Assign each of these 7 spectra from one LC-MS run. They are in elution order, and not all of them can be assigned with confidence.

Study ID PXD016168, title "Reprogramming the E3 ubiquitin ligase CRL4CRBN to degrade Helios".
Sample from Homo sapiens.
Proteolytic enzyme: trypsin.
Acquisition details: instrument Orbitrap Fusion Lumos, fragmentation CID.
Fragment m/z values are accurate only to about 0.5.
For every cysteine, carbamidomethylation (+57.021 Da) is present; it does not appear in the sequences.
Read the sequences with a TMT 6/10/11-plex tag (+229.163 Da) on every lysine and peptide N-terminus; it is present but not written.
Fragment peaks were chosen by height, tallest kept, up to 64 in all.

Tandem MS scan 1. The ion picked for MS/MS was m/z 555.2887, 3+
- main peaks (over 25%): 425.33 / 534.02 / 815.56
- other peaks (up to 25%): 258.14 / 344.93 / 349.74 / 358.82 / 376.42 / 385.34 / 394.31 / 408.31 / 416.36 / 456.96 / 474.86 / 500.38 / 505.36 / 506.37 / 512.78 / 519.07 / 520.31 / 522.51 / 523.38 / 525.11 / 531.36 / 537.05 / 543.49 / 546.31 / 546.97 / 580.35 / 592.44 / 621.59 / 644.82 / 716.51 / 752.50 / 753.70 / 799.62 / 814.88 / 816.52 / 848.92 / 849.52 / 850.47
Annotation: y1+ +K = 376.42; y2+ +E = 505.36; y3+ +S = 592.44; y4+ +C = 752.50; y5+ +P = 849.52; y5++ = 425.33; y6++ +V = 474.86; b4+ = 716.51; b4++ = 358.82; b5+ +V = 815.56; b5++ = 408.31; b7++ +PC = 537.05; b9++ +SE = 644.82; y5-H2O++ = 416.36; y2+ isotope = 506.37; b5+ isotope = 816.52; y5+ isotope = 850.47
Best match: HDSFVPCSEK - 99%
Calculated mass: 1662.8441 Da; Explained intensity: 72%; Bonds covered: 6 of 9; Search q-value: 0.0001

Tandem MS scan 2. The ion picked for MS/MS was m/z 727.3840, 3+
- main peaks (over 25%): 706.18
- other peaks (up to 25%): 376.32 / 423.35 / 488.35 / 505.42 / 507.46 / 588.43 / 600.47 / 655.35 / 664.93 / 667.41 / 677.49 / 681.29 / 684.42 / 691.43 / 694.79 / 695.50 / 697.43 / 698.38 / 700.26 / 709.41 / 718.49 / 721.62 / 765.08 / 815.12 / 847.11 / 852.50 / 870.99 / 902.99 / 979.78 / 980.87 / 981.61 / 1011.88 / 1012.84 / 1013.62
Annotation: b7++ = 600.47; b8++ +E = 664.93; b9++ +A = 700.26; b10++ +E = 765.08
Best match: EEKPAGEEAEM(+15.99)EK - 90%
Calculated mass: 2179.1287 Da; Explained intensity: 9%; Bonds covered: 4 of 12; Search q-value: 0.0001

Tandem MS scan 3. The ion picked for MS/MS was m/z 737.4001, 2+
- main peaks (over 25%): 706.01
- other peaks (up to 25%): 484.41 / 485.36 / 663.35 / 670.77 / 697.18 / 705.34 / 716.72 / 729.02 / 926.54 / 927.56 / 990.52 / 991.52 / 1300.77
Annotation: y4+ = 484.41; b6+ = 990.52
Best match: EQM(+15.99)LNEPLVR - 60%

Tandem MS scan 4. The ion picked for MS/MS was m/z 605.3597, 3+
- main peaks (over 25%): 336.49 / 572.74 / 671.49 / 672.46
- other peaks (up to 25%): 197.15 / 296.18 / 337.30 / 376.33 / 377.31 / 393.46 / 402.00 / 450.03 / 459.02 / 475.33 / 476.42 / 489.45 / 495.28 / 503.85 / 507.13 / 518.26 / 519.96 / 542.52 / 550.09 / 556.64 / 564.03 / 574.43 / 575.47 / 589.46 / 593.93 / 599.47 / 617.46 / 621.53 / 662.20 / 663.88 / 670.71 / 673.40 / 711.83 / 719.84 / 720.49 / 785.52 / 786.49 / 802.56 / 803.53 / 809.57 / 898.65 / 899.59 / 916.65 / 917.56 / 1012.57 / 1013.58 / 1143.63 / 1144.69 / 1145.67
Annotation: y1+ +K = 376.33; y2+ +V = 475.33; y3+ +V = 574.43; y4+ +P = 671.49; y4++ = 336.49; y5+ +M = 802.56; y5++ = 402.00; y6+ +N = 916.65; y6++ = 459.02; b6+ = 898.65; b6++ = 450.03; b7+ +N = 1012.57; b8+ +M = 1143.63; b8++ = 572.74; b7++ or y7-NH3++ = 507.13; y1+ isotope = 377.31; y2+ isotope = 476.42
Best match: ENAQLLNMPVVK - 99%
Calculated mass: 1813.0537 Da; Explained intensity: 67%; Bonds covered: 6 of 11; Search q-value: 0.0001

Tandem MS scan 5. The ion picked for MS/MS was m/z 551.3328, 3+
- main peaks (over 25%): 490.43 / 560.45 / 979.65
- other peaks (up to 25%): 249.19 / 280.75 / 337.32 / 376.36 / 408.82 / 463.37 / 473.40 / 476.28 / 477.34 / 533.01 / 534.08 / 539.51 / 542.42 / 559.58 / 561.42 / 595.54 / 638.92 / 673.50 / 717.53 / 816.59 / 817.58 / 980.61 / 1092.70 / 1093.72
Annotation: y1+ +K = 376.36; y2+ +S = 463.37; y3+ +P = 560.45; y3++ = 280.75; y4+ +I = 673.50; y4++ = 337.32; b4+ = 717.53; b5+ +V = 816.59; b5++ = 408.82; b6+ +Y = 979.65; b6++ = 490.43; b7+ +I = 1092.70; y3-H2O+ = 542.42; y3+ isotope = 561.42; b5+ isotope = 817.58; b6+ isotope = 980.61; b7+ isotope = 1093.72
Best match: NLPYVYIPSK - 99%
Calculated mass: 1650.9751 Da; Explained intensity: 94%; Bonds covered: 6 of 9; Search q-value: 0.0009

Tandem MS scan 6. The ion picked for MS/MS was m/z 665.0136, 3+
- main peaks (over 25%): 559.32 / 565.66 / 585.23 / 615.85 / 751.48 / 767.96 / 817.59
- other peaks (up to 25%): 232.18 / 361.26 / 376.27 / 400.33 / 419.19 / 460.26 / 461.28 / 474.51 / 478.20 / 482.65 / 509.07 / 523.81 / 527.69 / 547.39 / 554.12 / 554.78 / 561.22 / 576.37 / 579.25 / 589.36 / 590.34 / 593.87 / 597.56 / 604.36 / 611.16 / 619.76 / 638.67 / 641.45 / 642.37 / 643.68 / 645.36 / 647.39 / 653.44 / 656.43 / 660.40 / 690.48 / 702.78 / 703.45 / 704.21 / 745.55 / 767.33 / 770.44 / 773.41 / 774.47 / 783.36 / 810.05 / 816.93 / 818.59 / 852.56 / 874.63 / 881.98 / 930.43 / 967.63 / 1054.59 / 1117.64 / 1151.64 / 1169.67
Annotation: y2+ +GR = 232.18; y3+ +E = 361.26; y4+ +V = 460.26; y5+ +E = 589.36; y6+ +A = 660.40; y7+ +L = 773.41; y9++ +CI = 523.81; b4+ = 690.48; b6++ +QE = 474.51; b8++ +CI = 611.16; b10++ +LA = 702.78; b11++ +E = 767.33; b12++ +V = 816.93; b6-NH3+ = 930.43; y5+ isotope = 590.34
Best match: SPLYQECILAEVEGR - 90%
Calculated mass: 1992.0189 Da; Explained intensity: 18%; Bonds covered: 8 of 14; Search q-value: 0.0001

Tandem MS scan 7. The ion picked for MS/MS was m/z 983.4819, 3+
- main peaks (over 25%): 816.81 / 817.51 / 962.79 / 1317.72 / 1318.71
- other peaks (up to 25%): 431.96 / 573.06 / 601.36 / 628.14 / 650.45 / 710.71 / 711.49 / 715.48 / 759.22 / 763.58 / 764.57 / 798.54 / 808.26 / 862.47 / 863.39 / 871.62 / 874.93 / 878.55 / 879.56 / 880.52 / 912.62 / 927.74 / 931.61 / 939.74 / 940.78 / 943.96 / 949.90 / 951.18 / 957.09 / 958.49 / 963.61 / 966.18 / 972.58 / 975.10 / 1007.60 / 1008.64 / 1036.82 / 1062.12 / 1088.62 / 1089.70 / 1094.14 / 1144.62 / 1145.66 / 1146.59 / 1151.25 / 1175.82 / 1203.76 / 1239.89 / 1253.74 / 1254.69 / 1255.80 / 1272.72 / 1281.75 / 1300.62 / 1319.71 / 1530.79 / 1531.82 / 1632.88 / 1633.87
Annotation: y5+ = 650.45; y6+ +L = 763.58; y7+ +D = 878.55; y8+ +E = 1007.60; y9+ +H = 1144.62; y10+ +Q = 1272.72; y11++ +F = 710.71; y13++ +PD = 816.81; b3+ +EIE = 601.36; b4+ +N = 715.48; b5+ +M(+15.99) = 862.47; b7+ +IL = 1088.62; b9+ +ND = 1317.72; y10-H2O+ = 1254.69; b6-NH3+ = 958.49; b14-H2O++ = 962.79; y7+ isotope = 879.56; y8+ isotope = 1008.64; b7+ isotope = 1089.70; y10-H2O+ isotope = 1255.80
Best match: EIENM(+15.99)ILNDPDFQHEDLNFLTR - 99%
Calculated mass: 2947.4225 Da; Explained intensity: 49%; Bonds covered: 12 of 21; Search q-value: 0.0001